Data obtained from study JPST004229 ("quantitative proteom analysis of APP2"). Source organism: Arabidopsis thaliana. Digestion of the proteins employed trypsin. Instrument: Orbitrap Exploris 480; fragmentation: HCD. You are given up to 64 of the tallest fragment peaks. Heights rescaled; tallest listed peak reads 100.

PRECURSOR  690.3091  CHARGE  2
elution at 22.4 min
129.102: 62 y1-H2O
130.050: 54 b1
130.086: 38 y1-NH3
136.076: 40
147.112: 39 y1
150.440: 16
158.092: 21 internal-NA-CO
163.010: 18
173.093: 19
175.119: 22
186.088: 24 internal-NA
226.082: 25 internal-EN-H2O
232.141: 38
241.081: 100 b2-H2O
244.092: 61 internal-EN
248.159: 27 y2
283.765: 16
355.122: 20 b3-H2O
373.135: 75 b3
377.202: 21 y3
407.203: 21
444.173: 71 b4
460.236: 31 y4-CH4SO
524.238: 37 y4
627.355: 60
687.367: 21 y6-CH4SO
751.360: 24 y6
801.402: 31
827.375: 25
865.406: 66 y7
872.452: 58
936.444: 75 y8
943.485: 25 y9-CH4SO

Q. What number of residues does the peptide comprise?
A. It contains 12 residues.

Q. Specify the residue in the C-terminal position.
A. Lysine, K.

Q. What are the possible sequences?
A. [Acetyl]-SENAANNIM[Oxidation]ETK (confident)

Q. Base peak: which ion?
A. It is b2-H2O at m/z 241.081: the first 2 residues (SE), charge 1+ after loss of water.

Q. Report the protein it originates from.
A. Ribose-phosphate pyrophosphokinase 4 (PRS4, Q680A5), residues 2 to 13.